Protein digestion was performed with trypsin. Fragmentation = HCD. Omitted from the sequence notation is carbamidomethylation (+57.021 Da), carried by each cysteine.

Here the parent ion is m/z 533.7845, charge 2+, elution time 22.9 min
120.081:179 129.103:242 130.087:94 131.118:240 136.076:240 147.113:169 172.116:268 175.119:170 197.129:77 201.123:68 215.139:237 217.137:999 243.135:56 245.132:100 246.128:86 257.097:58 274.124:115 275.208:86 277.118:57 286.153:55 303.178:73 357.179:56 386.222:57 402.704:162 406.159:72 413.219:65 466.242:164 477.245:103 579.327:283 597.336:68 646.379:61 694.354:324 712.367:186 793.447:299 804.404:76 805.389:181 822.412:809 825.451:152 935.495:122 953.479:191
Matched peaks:
m/z 120.081: imm. F
m/z 129.103: y1-H2O
m/z 130.087: y1-NH3
m/z 147.113: y1
m/z 246.128: a2
m/z 274.124: b2
m/z 275.208: y2
m/z 477.245: y7^2+
m/z 646.379: y5
m/z 793.447: y6
m/z 953.479: y7
Proposed sequence: LCFEELKK
Estimated confidence: 99%
Theoretical neutral mass: 1065.5529 Da; Bonds covered: 5 of 7; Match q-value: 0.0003; Order not fixed by the main ion series: E4-L6